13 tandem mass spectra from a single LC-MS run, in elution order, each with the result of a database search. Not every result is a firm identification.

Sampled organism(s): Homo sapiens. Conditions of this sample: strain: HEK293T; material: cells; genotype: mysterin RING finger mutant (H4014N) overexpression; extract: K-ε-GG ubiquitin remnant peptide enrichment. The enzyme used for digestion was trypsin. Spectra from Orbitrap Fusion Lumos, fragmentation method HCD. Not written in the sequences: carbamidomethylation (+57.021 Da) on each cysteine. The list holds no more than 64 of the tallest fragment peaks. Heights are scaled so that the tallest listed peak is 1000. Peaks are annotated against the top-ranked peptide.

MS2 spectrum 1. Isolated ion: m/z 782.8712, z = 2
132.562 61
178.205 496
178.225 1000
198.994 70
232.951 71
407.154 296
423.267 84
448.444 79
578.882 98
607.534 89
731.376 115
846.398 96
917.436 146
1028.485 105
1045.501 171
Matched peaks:
- y(5), 731.38
- y(6) +D, 846.40
- y(7) +A, 917.44
- y(8) +Q, 1045.50
- b(3) +NEY, 407.15
- y(8)-NH3, 1028.49
Hits: {"NEYLQADEANK(+114.04)R": "good"}
Calculated monoisotopic mass: 1563.7277 Da | Explained intensity: 31% | Protein: E3 ubiquitin-protein ligase RNF14 (RNF14, Q9UBS8) | Measured neutral mass: 1563.728 Da

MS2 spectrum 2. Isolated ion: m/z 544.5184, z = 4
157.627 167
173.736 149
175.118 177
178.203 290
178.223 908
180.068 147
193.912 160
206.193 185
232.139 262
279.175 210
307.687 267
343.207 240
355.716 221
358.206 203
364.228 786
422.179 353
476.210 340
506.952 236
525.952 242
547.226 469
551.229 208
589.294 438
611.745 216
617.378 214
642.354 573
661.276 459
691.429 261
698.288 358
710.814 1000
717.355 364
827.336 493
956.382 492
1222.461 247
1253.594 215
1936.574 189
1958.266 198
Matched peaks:
- y(1) +R, 175.12
- y(3) +SC, 422.18
- y(4) +E, 551.23
- y(5) +F, 698.29
- y(6) +E, 827.34
- y(7) +E, 956.38
- y(8)²⁺ +H, 547.23
- y(9) +E, 1222.46
- y(9)²⁺, 611.75
- y(10)²⁺ +V, 661.28
- y(11)²⁺ +V, 710.81
- b(5), 642.35
Hits: {"K(+114.04)AEKAIVVEHEEFESCR": "tentative", "KAEK(+114.04)AIVVEHEEFESCR": "tentative"}
The fragments leave the site open.
Protein: Centriole and centriolar satellite protein OFD1 (OFD1, O75665) | Measured neutral mass: 2174.044 Da

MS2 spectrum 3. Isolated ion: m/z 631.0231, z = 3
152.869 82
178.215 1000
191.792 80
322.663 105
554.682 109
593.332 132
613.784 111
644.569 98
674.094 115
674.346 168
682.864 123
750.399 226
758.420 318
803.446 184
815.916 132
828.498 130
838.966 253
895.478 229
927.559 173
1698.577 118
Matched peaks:
- y(6), 758.42
- y(7) +H, 895.48
- y(12)²⁺, 803.45
- y(13)²⁺ +A, 838.97
- y(14)³⁺ +T, 593.33
Hits: {"LTAK(+114.04)QVLQHPWVTQK": "good"}
Calculated monoisotopic mass: 1890.0476 Da | Explained intensity: 29% | Protein: Ribosomal protein S6 kinase alpha-1 (RPS6KA1, Q15418) | Measured neutral mass: 1890.047 Da

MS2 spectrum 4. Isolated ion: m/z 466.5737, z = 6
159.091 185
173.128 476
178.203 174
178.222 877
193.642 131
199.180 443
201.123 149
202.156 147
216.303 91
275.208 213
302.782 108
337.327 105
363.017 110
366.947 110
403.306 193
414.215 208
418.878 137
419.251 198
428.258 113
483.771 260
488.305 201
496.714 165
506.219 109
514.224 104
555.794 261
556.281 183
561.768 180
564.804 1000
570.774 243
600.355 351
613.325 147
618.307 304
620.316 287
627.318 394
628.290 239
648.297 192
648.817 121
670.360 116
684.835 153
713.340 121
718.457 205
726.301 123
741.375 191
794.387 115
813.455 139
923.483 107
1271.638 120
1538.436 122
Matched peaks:
- y(2) +KK, 275.21
- y(3) +K, 403.31
- y(3)²⁺, 202.16
- y(6) +TVD, 718.46
- y(7)²⁺ +H, 428.26
- y(10)²⁺ +GSE, 564.80
- b(7), 923.48
- b(10)²⁺ +WGS, 627.32
- b(12)²⁺ +LD, 741.38
- b(14)³⁺ +GQ, 556.28
- y(3)-NH3²⁺, 193.64
- y(7)-H2O²⁺, 419.25
- y(8)-H2O²⁺, 483.77
- y(10)-H2O²⁺, 555.79
- y(11)-NH3²⁺, 620.32
- b(10)-H2O²⁺, 618.31
- a(2), 199.18
- SL-CO internal, 173.13
- SL internal, 201.12
- immonium W, 159.09
Hits: {"LIQFHFHWGSLDGQGSEHTVDKKK": "good"}
Calculated monoisotopic mass: 2793.3987 Da | Explained intensity: 52% | Protein: Carbonic anhydrase 2 (CA2, P00918) | Measured neutral mass: 2793.399 Da

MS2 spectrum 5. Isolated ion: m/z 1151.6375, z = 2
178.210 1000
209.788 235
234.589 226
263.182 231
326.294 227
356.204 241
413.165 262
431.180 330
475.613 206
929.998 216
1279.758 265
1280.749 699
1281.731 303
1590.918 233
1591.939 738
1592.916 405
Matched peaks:
- y(11), 1279.76
- y(14) +PTI, 1590.92
- b(4), 431.18
- b(4)-H2O, 413.17
Hits: {"(+42.01)-SETAPLAPTIPAPAEKTPVKK(+114.04)": "speculative", "(+42.01)-SETAPLAPTIPAPAEK(+114.04)TPVKK": "speculative", "(+42.01)-SETAPLAPTIPAPAEKTPVK(+114.04)K": "speculative"}
The fragments leave the site open.
Measured neutral mass: 2301.260 Da

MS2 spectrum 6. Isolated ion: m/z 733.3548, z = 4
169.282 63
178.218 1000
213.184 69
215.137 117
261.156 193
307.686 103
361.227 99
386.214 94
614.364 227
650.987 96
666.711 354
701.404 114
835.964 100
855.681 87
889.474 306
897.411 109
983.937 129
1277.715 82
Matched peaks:
- y(5), 614.36
- y(5)²⁺, 307.69
- y(6) +S, 701.40
- y(8) +ST, 889.47
- y(3)-H2O, 386.21
- a(2), 215.14
Hits: {"ELDGVEEK(+114.04)HFSQAPCSLSTSPLQTR": "tentative"}
Measured neutral mass: 2929.390 Da

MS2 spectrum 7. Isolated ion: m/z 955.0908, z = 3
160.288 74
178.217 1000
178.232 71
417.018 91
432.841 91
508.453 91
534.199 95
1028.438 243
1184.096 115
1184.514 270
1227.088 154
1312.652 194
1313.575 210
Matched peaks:
- y(8), 1028.44
- y(10) +GV, 1184.51
- y(11) +E, 1313.58
Hits: {"DK(+114.04)AQETM(+15.99)DSLAMVEGVSSCQDLYR": "speculative", "DK(+114.04)AQETMDSLAM(+15.99)VEGVSSCQDLYR": "speculative"}
The fragments leave the site open.
Measured neutral mass: 2862.251 Da

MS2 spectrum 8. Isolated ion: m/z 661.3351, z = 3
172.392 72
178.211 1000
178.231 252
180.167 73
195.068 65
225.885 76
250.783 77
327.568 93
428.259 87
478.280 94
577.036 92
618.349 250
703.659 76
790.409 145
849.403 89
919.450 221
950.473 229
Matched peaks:
- y(6), 618.35
- y(9) +SNM, 950.47
- b(6), 790.41
- b(7) +E, 919.45
Hits: {"VK(+114.04)FTAEELSNMASELAK": "good"}
Calculated monoisotopic mass: 1980.9826 Da | Explained intensity: 28% | Protein: Ras GTPase-activating-like protein IQGAP3 (IQGAP3, Q86VI3) | Measured neutral mass: 1980.983 Da

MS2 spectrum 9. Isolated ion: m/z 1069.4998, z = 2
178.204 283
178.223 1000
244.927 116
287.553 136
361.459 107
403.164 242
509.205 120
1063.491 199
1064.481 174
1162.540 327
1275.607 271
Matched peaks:
- y(11), 1063.49
- y(12) +V, 1162.54
- b(3) +ECL, 403.16
- b(10), 1275.61
Hits: {"ECLMSK(+114.04)LVEAEMDGAAAAK": "tentative"}
Measured neutral mass: 2136.985 Da

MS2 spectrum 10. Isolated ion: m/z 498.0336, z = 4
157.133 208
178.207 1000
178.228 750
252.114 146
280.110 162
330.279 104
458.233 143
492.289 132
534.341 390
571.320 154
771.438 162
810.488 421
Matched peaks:
- y(4), 458.23
- y(5) +L, 571.32
- y(7) +TV, 771.44
- b(5), 492.29
- a(2), 157.13
Hits: {"LAHGLLEELK(+114.04)TVLSSHK": "good"}
Calculated monoisotopic mass: 1988.1055 Da | Explained intensity: 21% | Protein: Stalled ribosome sensor GCN1 (GCN1, Q92616) | Measured neutral mass: 1988.105 Da

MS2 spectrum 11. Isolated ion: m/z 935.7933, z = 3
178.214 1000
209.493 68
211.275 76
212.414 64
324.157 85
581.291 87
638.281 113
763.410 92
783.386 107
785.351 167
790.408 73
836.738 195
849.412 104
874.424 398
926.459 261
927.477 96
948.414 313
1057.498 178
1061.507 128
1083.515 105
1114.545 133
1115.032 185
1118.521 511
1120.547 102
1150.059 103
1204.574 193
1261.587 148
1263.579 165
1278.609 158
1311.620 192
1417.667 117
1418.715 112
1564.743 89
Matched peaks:
- y(6), 638.28
- y(7) +F, 785.35
- y(8) +Y, 948.41
- y(9) +I, 1061.51
- y(10) +G, 1118.52
- y(12) +GK(+114.04), 1417.67
- y(13) +F, 1564.74
- y(23)³⁺, 874.42
- PPE internal, 324.16
Hits: {"IAPPEAPITGYMFGK(+114.04)GIYFADMSSK": "good"}
Calculated monoisotopic mass: 2804.3554 Da | Explained intensity: 32% | Protein: Poly [ADP-ribose] polymerase 2 (PARP2, Q9UGN5) | Measured neutral mass: 2804.358 Da

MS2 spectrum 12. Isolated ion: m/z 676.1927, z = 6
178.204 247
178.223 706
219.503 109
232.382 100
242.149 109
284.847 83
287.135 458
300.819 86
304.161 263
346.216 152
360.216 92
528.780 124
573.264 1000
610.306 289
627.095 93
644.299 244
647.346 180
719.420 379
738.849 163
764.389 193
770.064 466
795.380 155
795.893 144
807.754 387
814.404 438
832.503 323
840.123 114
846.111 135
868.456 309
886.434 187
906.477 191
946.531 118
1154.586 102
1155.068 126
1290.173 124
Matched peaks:
- y(2) +ER, 304.16
- y(5) +PGD, 573.26
- y(5)²⁺, 287.14
- y(6) +A, 644.30
- y(8) +GI, 814.40
- y(9)²⁺ +K(+114.04), 528.78
- y(10)²⁺ +Y, 610.31
- b(3) +AGL, 242.15
- b(7), 719.42
- b(7)²⁺, 360.22
- b(8) +L, 832.50
- b(22)²⁺, 1154.59
- b(22)³⁺, 770.06
- b(23)³⁺ +L, 807.75
Hits: {"AGLLHNILPSQSTDLHHSVGTELLSLVYK(+114.04)GIAPGDER": "good"}
Calculated monoisotopic mass: 4051.1127 Da | Explained intensity: 56% | Protein: DNA-dependent protein kinase catalytic subunit (PRKDC, P78527) | Measured neutral mass: 4051.113 Da

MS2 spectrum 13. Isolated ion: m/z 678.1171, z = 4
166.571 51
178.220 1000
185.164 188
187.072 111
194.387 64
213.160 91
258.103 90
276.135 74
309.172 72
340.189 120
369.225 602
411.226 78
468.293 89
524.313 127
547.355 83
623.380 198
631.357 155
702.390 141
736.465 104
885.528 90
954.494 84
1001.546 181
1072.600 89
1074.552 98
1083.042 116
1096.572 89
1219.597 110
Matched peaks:
- y(3) +PPR, 369.23
- y(4) +V, 468.29
- y(5) +Y, 631.36
- y(6) +A, 702.39
- y(8) +GK(+114.04), 1001.55
- y(9) +A, 1072.60
- b(2) +VL, 213.16
- b(6), 623.38
- b(7) +L, 736.47
- a(2), 185.16
- DA internal, 187.07
- PLE internal, 340.19
- PLEA internal, 411.23
- PLEAL internal, 524.31
Hits: {"VLPLEALVTDAGEVTEAGK(+114.04)AYVPPR": "good"}
Calculated monoisotopic mass: 2708.4385 Da | Explained intensity: 53% | Protein: Stalled ribosome sensor GCN1 (GCN1, Q92616) | Measured neutral mass: 2708.439 Da